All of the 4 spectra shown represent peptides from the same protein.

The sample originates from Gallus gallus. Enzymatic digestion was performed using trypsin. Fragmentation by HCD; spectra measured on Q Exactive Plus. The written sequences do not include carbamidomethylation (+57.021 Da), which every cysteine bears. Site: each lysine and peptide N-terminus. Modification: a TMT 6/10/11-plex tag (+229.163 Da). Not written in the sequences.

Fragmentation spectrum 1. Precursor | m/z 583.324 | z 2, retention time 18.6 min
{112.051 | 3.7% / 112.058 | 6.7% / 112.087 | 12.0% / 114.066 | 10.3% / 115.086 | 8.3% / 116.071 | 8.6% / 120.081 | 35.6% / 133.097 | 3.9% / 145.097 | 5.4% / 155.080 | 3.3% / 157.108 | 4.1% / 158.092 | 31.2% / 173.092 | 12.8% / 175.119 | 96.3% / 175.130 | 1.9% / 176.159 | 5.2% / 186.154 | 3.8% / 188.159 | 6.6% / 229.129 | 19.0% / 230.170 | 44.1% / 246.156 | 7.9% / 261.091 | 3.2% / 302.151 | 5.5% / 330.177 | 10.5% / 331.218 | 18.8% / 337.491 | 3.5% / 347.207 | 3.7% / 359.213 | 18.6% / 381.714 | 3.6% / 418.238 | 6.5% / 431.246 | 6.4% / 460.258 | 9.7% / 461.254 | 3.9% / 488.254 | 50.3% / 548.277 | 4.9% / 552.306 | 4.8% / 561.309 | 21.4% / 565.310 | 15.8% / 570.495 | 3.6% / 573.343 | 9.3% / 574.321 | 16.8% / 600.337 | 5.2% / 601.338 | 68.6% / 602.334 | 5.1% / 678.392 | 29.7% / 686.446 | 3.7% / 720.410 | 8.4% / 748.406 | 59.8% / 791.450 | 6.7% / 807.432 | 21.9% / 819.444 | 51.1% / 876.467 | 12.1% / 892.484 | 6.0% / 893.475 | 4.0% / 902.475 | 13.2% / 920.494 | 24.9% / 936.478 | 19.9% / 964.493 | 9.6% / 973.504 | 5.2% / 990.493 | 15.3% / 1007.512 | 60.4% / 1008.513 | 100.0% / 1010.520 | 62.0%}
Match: EEIFATAR
Confidence in the match: near certain
Fragment assignments:
  175.119 y(1) +R
  246.156 y(2) +A
  347.207 y(3) +T
  418.238 y(4) +A
  565.310 y(5) +F
  678.392 y(6) +I
  807.432 y(7) +E
  359.213 b(1) +E
  488.254 b(2) +E
  601.338 b(3) +I
  748.406 b(4) +F
  819.444 b(5) +A
  920.494 b(6) +T
  157.108 y(1)-H2O
  158.092 y(1)-NH3
  229.129 y(2)-NH3
  330.177 y(3)-NH3
  548.277 y(5)-NH3
  902.475 b(6)-H2O
  331.218 a(1)
  460.258 a(2)
  573.343 a(3)
  720.410 a(4)
  791.450 a(5)
  574.321 precursor-H2O^2+
  145.097 int(AT-CO)
  155.080 int(AT-H2O)
  173.092 int(AT)
  112.087 imm R-NH3
  120.081 imm F
  230.170 cleaved tag

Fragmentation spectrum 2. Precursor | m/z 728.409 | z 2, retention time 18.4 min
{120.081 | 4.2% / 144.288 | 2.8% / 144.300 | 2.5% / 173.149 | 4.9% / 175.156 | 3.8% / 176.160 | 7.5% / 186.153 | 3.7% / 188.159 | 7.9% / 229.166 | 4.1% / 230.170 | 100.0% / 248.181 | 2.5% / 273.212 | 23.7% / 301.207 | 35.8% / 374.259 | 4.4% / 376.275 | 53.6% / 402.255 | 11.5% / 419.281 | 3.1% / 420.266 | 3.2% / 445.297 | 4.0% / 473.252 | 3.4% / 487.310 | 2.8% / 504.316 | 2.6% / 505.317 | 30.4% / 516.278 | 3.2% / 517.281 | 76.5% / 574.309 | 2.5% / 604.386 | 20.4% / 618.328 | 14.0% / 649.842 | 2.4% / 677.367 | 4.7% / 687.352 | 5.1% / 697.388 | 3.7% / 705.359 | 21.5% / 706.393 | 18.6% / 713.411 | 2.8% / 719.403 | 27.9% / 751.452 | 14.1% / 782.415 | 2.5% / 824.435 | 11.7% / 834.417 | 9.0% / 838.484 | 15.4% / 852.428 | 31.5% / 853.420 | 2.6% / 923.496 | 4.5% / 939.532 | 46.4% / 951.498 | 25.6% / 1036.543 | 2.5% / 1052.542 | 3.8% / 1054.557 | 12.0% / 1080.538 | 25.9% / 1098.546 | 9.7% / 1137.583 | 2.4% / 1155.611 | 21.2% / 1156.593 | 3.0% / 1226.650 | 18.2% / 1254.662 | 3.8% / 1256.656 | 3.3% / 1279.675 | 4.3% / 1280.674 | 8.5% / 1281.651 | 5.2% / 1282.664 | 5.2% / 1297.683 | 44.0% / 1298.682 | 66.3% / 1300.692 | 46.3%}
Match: ATDTSFVEK
Confidence in the match: near certain
Fragment assignments:
  376.275 y(1) +K
  505.317 y(2) +E
  604.386 y(3) +V
  751.452 y(4) +F
  838.484 y(5) +S
  939.532 y(6) +T
  1054.557 y(7) +D
  1155.611 y(8) +T
  301.207 b(1) +A
  402.255 b(2) +T
  517.281 b(3) +D
  618.328 b(4) +T
  705.359 b(5) +S
  852.428 b(6) +F
  951.498 b(7) +V
  1080.538 b(8) +E
  487.310 y(2)-H2O
  1036.543 y(7)-H2O
  687.352 b(5)-H2O
  834.417 b(6)-H2O
  273.212 a(1)
  374.259 a(2)
  677.367 a(5)
  824.435 a(6)
  923.496 a(7)
  1052.542 a(8)
  719.403 precursor-H2O^2+
  120.081 imm F
  230.170 cleaved tag

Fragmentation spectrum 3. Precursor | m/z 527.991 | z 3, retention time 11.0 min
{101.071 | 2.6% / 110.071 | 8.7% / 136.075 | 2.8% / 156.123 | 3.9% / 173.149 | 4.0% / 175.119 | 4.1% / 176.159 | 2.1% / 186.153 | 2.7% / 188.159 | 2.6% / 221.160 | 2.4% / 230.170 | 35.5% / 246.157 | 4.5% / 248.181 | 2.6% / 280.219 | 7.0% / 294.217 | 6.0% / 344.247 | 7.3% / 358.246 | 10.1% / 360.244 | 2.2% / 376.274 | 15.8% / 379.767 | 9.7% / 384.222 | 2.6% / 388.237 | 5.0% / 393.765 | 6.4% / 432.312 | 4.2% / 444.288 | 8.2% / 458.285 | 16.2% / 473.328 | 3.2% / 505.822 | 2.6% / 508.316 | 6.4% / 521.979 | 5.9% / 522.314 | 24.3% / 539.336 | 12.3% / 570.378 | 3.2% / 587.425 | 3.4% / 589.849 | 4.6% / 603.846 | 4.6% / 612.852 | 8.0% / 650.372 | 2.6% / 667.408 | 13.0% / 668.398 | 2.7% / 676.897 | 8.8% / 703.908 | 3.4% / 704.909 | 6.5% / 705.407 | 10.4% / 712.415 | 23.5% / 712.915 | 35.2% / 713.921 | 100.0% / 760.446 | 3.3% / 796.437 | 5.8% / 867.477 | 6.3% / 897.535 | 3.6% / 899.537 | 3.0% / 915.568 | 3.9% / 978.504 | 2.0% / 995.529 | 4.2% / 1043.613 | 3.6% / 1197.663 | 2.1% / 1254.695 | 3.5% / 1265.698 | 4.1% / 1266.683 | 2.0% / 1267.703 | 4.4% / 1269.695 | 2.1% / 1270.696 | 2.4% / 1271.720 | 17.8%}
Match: KQAEQYK
Confidence in the match: near certain
Fragment assignments:
  376.274 y(1) +K
  539.336 y(2) +Y
  796.437 y(4) +EQ
  867.477 y(5) +A
  995.529 y(6) +Q
  587.425 b(1) +K
  294.217 b(1)^2+
  358.246 b(2)^2+ +Q
  393.765 b(3)^2+ +A
  915.568 b(4) +E
  458.285 b(4)^2+
  1043.613 b(5) +Q
  522.314 b(5)^2+
  603.846 b(6)^2+ +Y
  650.372 y(3)-NH3
  978.504 y(6)-NH3
  521.979 precursor-H2O^3+
  101.071 imm Q
  136.075 imm Y
  230.170 cleaved tag

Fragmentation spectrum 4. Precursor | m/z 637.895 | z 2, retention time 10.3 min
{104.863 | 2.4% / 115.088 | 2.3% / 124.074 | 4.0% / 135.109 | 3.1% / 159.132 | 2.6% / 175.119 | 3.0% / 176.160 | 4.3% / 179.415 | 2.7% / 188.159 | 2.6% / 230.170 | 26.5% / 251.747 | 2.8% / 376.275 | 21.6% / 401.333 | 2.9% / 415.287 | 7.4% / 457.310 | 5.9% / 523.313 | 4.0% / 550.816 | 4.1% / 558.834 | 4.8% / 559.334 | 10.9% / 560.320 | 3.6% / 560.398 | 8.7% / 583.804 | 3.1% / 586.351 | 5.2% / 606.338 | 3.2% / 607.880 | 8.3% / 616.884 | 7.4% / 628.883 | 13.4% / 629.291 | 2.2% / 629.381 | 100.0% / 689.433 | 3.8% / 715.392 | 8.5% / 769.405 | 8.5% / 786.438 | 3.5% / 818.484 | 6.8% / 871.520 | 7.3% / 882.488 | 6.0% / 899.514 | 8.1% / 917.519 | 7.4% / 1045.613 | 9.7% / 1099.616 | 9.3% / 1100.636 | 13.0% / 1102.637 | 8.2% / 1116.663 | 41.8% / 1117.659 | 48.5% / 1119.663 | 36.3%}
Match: AREEAIK
Confidence in the match: very likely
Fragment assignments:
  376.275 y(1) +K
  560.398 y(3) +AI
  689.433 y(4) +E
  818.484 y(5) +E
  457.310 b(2) +AR
  586.351 b(3) +E
  715.392 b(4) +E
  786.438 b(5) +A
  899.514 b(6) +I
  769.405 b(5)-NH3
  882.488 b(6)-NH3
  871.520 a(6)
  628.883 precursor-H2O^2+
  629.381 precursor-NH3^2+
  230.170 cleaved tag

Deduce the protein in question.
Myosin-11 (MYH11, P10587).